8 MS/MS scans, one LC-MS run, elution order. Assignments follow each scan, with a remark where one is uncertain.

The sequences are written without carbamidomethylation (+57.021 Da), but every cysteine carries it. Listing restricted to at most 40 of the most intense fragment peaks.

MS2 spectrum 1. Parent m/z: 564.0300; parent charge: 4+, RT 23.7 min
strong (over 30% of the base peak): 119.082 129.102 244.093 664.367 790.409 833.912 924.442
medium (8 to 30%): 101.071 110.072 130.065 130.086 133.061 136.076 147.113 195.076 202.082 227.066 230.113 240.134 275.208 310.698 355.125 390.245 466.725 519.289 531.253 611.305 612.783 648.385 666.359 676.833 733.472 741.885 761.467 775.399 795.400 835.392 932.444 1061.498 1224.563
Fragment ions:
mz,ion
390.25,y3
519.29,y4
666.36,y5
795.40,y6
924.44,y7
1061.50,y8
531.25,y8²⁺
1224.56,y9
612.78,y9²⁺
676.83,y10²⁺
833.91,y13²⁺
230.11,b2
101.07,imm. Q
110.07,imm. H
136.08,imm. Y
Top candidate: TQDQISNIKYHEEFEKSR via the M+1 peak
Assignment confidence: good
Lower-ranked matches: nothing close
Chemical formula: C97H150N28O34
Bonds covered: 10 of 17
Source protein: LIM and SH3 domain protein 1 (LASP1, Q14847)
Observed mass: 2252.091 Da (M+1 peak)

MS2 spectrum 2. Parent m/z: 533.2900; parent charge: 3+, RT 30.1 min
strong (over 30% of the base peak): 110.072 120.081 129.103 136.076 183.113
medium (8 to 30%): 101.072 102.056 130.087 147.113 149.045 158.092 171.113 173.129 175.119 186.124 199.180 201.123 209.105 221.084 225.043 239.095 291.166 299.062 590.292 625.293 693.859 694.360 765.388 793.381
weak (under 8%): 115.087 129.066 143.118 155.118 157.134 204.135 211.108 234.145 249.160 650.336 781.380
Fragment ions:
mz,ion
147.11,y1
204.14,y2
625.29,y5
781.38,y6
650.34,y10²⁺
171.11,b2
129.10,y1-H2O
130.09,y1-NH3
186.12,y2-H2O
143.12,a2
102.06,imm. E
136.08,imm. Y
Top candidate: LGKLYLEREEYGK
Assignment confidence: firm
Lower-ranked matches: nothing close
Chemical formula: C73H116N18O22
Precursor error: -1.9 ppm
Bonds covered: 6 of 12
Source protein: COP9 signalosome complex subunit 2 (COPS2, P61201)
Observed mass: 1596.848 Da

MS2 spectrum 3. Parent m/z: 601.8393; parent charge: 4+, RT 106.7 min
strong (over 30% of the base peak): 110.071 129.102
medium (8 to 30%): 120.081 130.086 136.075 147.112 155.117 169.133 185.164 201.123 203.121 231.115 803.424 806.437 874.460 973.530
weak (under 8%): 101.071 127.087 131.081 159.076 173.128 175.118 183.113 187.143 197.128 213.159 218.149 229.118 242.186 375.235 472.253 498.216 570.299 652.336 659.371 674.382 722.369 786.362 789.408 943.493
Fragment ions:
mz,ion
147.11,y1
218.15,y2
659.37,y6
806.44,y7
943.49,y8
472.25,y8²⁺
242.19,b2
973.53,b18²⁺
129.10,y1-H2O
130.09,y1-NH3
201.12,y2-NH3
789.41,y7-NH3
101.07,imm. Q
110.07,imm. H
120.08,imm. F
Top candidate: IKTGPVTLHTQTAIHFAEQIAK
Assignment confidence: good
Lower-ranked matches: nothing close
Chemical formula: C109H178N30O31
Precursor error: +0.3 ppm
Bonds covered: 7 of 21
Source protein: RNA 3'-terminal phosphate cyclase (RTCA, O00442)
Observed mass: 2403.328 Da

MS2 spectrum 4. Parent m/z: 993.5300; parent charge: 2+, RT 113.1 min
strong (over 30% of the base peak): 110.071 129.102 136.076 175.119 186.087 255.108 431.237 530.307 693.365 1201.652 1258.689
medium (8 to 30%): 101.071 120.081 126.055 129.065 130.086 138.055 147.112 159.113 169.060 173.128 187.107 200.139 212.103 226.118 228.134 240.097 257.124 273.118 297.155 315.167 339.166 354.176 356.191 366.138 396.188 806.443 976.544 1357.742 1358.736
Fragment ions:
mz,ion
175.12,y1
431.24,y3
530.31,y4
693.37,y5
806.44,y6
976.54,y8
1201.65,y10
1258.69,y11
1357.74,y12
186.09,b2
273.12,b3
169.06,b2-NH3
255.11,b3-H2O
354.18,b4-H2O
159.11,SV-CO internal
187.11,SV internal
200.14,VQ-CO internal
226.12,PQ internal
228.13,VQ internal
257.12,QQ internal
297.16,QSV-H2O internal
315.17,QSV internal
356.19,VQQ internal
101.07,imm. Q
136.08,imm. Y
1358.74,y12+i
Top candidate: GQSVQQVGPQGLLYVQQR via the M+1 peak
Assignment confidence: fair
Lower-ranked matches: GQSVQ[Deamidated]QVGPQGLLYVQQR (speculative)
Source protein: Protein N-terminal asparagine amidohydrolase (NTAN1, Q96AB6)
Observed mass: 1985.045 Da (M+1 peak)

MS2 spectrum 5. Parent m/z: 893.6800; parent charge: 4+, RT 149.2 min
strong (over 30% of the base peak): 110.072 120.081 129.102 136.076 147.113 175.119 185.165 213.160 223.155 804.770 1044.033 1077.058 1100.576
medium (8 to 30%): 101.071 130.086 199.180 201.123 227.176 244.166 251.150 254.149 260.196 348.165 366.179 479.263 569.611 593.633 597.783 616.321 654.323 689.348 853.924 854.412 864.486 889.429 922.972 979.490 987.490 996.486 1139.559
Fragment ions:
mz,ion
147.11,y1
260.20,y2
864.49,y7
1139.56,y9
251.15,b2
366.18,b3
479.26,b4
616.32,b5
597.78,b10²⁺
654.32,b11²⁺
853.92,b15²⁺
569.61,b15³⁺
889.43,b16²⁺
996.49,b18²⁺
129.10,y1-H2O
130.09,y1-NH3
348.17,b3-H2O
987.49,b18-H2O²⁺
1044.03,b19-H2O²⁺
223.16,a2
199.18,IL-CO internal
227.18,IL internal
101.07,imm. Q
110.07,imm. H
120.08,imm. F
Top candidate: HIDIHPENTHILDGNAVDLQAECDAFEEKIK
Assignment confidence: good
Lower-ranked matches: nothing close
Chemical formula: C154H239N43O53S
Precursor error: -3.9 ppm
Bonds covered: 13 of 30
Source protein: Glucosamine-6-phosphate deaminase 1 (GNPDA1, P46926)
Observed mass: 3570.691 Da

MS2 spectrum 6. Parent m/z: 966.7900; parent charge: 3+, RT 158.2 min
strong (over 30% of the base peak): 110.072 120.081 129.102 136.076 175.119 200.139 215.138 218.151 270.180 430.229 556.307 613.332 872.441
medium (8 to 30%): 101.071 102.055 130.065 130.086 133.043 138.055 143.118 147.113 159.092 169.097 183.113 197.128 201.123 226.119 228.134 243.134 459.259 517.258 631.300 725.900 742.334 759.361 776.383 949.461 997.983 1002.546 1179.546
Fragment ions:
mz,ion
147.11,y1
218.15,y2
430.23,y4
517.26,y5
631.30,y6
759.36,y7
872.44,y8
243.13,b2
129.10,y1-H2O
130.09,y1-NH3
200.14,y2-H2O
201.12,y2-NH3
742.33,y7-NH3
102.06,a1
215.14,a2
101.07,imm. Q
110.07,imm. H
133.04,imm. C(cam)
136.08,imm. Y
Top candidate: ELEKDM[Oxidation]HYYQSCLEAILQNSPDAK
Assignment confidence: good
Lower-ranked matches: nothing close
Chemical formula: C124H192N32O44S2
Precursor error: +9.3 ppm
Bonds covered: 8 of 23
Observed mass: 2897.348 Da

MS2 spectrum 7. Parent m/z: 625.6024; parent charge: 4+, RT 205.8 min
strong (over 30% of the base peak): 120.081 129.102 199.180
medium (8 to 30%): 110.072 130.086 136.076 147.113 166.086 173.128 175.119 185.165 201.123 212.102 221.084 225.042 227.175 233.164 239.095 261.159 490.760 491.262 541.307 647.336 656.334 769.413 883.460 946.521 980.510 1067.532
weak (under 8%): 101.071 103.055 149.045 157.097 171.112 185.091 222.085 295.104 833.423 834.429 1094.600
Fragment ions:
mz,ion
147.11,y1
541.31,y5
656.33,y6
769.41,y7
883.46,y8
980.51,y9
490.76,y9²⁺
227.18,b2
129.10,y1-H2O
130.09,y1-NH3
199.18,a2
157.10,SP-CO internal
171.11,GL internal
173.13,LS-CO internal
185.09,SP internal
201.12,LS internal
212.10,PN internal
233.16,FL-CO internal
261.16,FL internal
110.07,imm. H
120.08,imm. F
491.26,y9²⁺+i
Top candidate: LLSLVKEEFLFLSPNLDSHGLK
Assignment confidence: good
Lower-ranked matches: nothing close
Chemical formula: C117H187N27O33
Precursor error: +0.8 ppm
Bonds covered: 7 of 21
Source protein: Uncharacterized protein C3orf38 (C3orf38, Q5JPI3)
Observed mass: 2498.380 Da

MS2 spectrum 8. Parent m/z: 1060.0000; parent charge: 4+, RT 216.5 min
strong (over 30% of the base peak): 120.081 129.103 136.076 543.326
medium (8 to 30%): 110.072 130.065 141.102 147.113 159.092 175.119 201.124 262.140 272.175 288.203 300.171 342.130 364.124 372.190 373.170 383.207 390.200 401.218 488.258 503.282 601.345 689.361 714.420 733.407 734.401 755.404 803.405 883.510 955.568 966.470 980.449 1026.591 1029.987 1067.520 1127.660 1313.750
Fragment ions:
mz,ion
147.11,y1
262.14,y2
390.20,y3
503.28,y4
689.36,y5
803.41,y6
966.47,y7
1067.52,y8
980.45,b18²⁺
1029.99,b19²⁺
129.10,y1-H2O
372.19,y3-H2O
373.17,y3-NH3
201.12,VT internal
272.18,WI-CO internal
300.17,WI internal
110.07,imm. H
120.08,imm. F
136.08,imm. Y
159.09,imm. W
Top candidate: YSGDNIIYKPPGHSAPDM[Oxidation]VYLGAMTNFDVTYNWIQDK
Assignment confidence: good
Lower-ranked matches: nothing close
Chemical formula: C192H278N46O59S2
Precursor error: +2.4 ppm
Bonds covered: 10 of 36
Source protein: Endoplasmic reticulum resident protein 44 (ERP44, Q9BS26)
Observed mass: 4235.971 Da

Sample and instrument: Sampled organism(s): Homo sapiens. Sample details: material: primary fibroblasts; treatment: untreated control; extract: cytoplasmic fraction; method: LC-MS/MS data-dependent, Q Exactive, label-free. Digested with trypsin. The data were collected using HCD fragmentation.